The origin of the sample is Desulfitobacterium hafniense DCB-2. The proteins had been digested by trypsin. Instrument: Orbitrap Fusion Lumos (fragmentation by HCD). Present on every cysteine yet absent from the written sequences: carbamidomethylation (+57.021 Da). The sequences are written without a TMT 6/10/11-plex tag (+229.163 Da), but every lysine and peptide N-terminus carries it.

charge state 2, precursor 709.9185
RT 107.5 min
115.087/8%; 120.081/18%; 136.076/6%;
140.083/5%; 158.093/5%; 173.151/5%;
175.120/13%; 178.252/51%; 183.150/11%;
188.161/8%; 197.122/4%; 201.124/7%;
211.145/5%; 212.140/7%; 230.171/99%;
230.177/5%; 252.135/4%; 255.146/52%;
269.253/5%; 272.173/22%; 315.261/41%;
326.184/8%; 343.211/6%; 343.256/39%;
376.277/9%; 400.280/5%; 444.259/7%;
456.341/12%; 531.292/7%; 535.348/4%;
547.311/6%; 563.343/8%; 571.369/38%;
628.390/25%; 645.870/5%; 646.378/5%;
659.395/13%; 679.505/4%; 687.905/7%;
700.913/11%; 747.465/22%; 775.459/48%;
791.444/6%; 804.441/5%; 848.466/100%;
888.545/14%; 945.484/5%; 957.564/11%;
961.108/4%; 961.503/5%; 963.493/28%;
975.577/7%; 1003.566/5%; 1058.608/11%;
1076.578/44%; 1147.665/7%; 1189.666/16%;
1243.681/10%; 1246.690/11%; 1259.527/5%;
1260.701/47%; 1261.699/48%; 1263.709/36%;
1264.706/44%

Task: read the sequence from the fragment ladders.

Since the precursor at m/z 709.9185 has charge 2+, its neutral mass is 1417.822 Da.

From a start of water plus a proton (19.018), the y ions read from the C-terminal end:
y1 175.120: +156.102 = R
y2 272.173: +97.053 = P
y3 343.211: +71.038 = A
y4 444.259: +101.048 = T
y5 531.292: +87.033 = S
y7 791.444: +260.152 = a mass that would fit F + L/I
y8 848.466: +57.022 = G
y9 963.493: +115.027 = D
y10 1076.578: +113.085 = L/I
Step from the final y ion to the whole peptide (MH+): 342.25 = L/I with the terminal +229.16

The b series is read from the N-terminus and starts from a proton (1.007):
b1 343.256: +342.249 = L/I with the terminal +229.16
b2 456.341: +113.085 = L/I
b3 571.369: +115.028 = D
b4 628.390: +57.021 = G
b5 775.459: +147.069 = F
b6 888.545: +113.086 = L/I
b7 975.577: +87.032 = S
b9 1147.665: +172.088 = a mass that would fit A + T
Interval from the last b ion to the full peptide (MH+ less H2O): 253.15 = a mass that would fit P + R

Assigned peptide ILDGFLSTAPR, theoretical mass 1417.813 Da. These steps cannot tell L from I.

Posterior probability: 99%
Fragment assignments: {"immonium F": 120.08, "y1-NH3": 158.09, "y1": 175.12, "int. LS": 201.12, "intact tag": 230.17, "y2-NH3": 255.15, "y2": 272.17, "a1": 315.26, "y3-NH3": 326.18, "y3": 343.21, "b1": 343.26, "y4": 444.26, "b2": 456.34, "y5": 531.29, "b3": 571.37, "b4": 628.39, "precursor-H2O^2+": 700.91, "a5": 747.47, "b5": 775.46, "y7": 791.44, "y8": 848.47, "b6": 888.55, "y9-H2O": 945.48, "b7-H2O": 957.56, "y9": 963.49, "b7": 975.58, "b8-H2O": 1058.61, "y10": 1076.58, "b9": 1147.67}